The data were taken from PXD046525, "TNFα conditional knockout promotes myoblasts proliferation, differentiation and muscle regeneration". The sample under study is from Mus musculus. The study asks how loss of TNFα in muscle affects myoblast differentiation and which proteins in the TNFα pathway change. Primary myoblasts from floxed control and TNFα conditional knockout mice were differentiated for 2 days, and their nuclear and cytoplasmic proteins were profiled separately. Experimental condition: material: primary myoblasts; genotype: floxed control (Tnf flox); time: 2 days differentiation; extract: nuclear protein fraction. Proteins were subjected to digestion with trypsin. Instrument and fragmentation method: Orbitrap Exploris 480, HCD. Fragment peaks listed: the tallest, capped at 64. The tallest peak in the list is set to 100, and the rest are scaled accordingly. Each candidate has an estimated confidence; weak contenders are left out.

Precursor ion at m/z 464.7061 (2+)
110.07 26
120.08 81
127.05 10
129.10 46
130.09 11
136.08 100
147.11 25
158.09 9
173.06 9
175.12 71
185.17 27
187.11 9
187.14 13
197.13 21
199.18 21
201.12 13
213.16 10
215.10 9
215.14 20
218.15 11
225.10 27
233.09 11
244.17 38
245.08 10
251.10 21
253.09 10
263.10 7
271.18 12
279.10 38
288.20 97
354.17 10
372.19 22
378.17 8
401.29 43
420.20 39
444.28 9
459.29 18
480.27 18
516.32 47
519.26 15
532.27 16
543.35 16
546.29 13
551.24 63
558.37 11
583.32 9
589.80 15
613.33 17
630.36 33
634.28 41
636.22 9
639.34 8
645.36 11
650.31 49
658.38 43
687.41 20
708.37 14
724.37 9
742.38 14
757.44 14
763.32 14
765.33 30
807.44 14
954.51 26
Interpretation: YDVMGMGR
Match probability: 0.99
Calculated monoisotopic mass: 927.3943 Da | Bonds covered: 5 of 7 | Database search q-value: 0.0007 | Protein: G patch domain-containing protein 8 (Gpatch8, A2A6A1) | Measured neutral mass: 927.398 Da | Stretches of unproven order: G5-G7
Marked peaks: imm. Y (136.08); y(1)-NH3 (158.09); y(1) (175.12); a(2) (251.10); b(2) (279.10); b(3) (378.17); y(4) (420.20); y(5) (551.24); y(6) (650.31); y(7) (765.33)
Likely co-fragmented peptide: KQDFDENDILR [z=3] - y(2) (288.20); b(3) (372.19); y(3) (401.29); y(4) (516.32); b(4) (519.26); y(5) (630.36); b(5) (634.28); b(6) (763.32)